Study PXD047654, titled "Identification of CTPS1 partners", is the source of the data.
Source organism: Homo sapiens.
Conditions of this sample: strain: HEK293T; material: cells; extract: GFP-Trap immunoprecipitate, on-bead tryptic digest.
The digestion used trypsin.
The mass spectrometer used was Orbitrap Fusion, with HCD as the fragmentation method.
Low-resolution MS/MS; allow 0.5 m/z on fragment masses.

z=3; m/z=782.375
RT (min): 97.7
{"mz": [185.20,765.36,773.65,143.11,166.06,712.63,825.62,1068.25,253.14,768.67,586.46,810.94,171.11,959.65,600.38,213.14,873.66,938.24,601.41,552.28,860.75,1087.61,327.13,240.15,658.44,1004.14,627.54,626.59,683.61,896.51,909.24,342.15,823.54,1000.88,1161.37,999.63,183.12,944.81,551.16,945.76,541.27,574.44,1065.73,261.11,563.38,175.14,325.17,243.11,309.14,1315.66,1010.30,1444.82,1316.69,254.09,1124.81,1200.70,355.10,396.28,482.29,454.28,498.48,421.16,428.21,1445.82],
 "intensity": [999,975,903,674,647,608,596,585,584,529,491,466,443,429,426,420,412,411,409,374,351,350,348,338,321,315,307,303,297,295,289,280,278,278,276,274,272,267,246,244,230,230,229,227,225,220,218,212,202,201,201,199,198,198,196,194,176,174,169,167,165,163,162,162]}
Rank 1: GISSPSPINAFLSVDHLGGGGESM[Oxidation]
Estimated probability: 90%
Share of listed intensity explained: 21% | Cleavages seen: 7 of 23 | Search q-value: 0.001 | Organism: Homo sapiens | Neutral mass: 2344.103 Da
Interpreted peaks:
ion	m/z
a2	143.11
y1	166.06
y2	253.14
b2	171.11
y17(2+)	860.75
b4-18	327.13
b13-18(2+)	627.54
a10	896.51
y18(2+)	909.24
y20(2+)	1000.88
y12	1161.37
y4-18	421.16